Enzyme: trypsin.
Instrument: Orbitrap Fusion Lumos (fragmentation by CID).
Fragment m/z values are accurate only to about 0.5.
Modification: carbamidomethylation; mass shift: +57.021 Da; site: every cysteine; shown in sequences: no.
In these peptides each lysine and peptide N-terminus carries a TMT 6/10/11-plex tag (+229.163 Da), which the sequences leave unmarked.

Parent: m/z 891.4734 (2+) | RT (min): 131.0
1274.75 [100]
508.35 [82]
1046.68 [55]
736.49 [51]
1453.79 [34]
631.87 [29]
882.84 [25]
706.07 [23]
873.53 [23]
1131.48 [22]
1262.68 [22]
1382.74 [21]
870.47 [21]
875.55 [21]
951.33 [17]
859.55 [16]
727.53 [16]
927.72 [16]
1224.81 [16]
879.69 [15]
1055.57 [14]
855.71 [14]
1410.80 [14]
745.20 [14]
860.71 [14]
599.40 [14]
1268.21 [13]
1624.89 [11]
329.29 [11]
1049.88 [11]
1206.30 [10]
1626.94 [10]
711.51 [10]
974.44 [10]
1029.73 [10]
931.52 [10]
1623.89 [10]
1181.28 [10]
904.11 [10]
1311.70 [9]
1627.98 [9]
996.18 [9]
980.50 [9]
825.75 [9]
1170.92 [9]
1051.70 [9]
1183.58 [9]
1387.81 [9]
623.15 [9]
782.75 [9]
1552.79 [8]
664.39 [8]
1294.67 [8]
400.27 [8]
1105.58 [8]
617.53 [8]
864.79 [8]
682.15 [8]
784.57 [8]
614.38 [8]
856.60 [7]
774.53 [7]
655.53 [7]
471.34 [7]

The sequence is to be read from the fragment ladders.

The precursor ion (m/z 891.4734, charge 2+) has a neutral mass of 1780.932 Da.

From the C-terminus, the y series, with water plus one proton (19.018) as its origin:
y? 508.35: +489.33 = a gap of unknown composition
y? 736.49: +228.14 = a gap, perhaps D + L/I, or E + V, or M + P, or N + N
y? 1055.57: +319.08 = a gap, perhaps R + Y
y? 1183.58: +128.01 = Q
y? 1311.70: +128.12 = Q
y? 1382.74: +71.04 = A
y? 1453.79: +71.05 = A
Subtract the last y ion from the whole peptide (MH+): 328.15 = V with the terminal +229.16

Reading the b ions from the N-terminus, with a proton (1.007) as the start:
b1 329.29: +328.28 = V with the terminal +229.16
b2 400.27: +70.98 = A
b3 471.34: +71.07 = A
b4 599.40: +128.06 = Q
b5 727.53: +128.13 = Q
b6 784.57: +57.04 = G
b7 931.52: +146.95 = F
b8 1046.68: +115.16 = D
b10 1274.75: +228.07 = a gap, perhaps D + L/I, or E + V, or M + P, or N + N
b11 1387.81: +113.06 = L/I
From the final b ion to the full peptide (MH+, water subtracted): 376.12 = a gap of unknown composition

Together the steps give VAAQQGFD[228.07]L[376.12], with each open stretch written as its mass. Mass does not tell L from I, so L stands for either.

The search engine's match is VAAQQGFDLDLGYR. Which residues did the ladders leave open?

LD accounts for the 228.07 gap (calc. 228.111).
GYR accounts for the 376.12 gap (calc. 376.186).
Whole peptide: calculated 1780.931 Da, measured 1780.932.

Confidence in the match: 0.99
Annotation:
b1 329.29
b2 400.27
b3 471.34
y4 508.35
b4 599.40
b5 727.53
y6 736.49
b6 784.57
prec-H2O++ 882.84
b7 931.52
b8 1046.68
y9 1055.57
y10 1183.58
b10 1274.75
y11-NH3 1294.67
y11 1311.70
y12 1382.74
b11 1387.81
y13 1453.79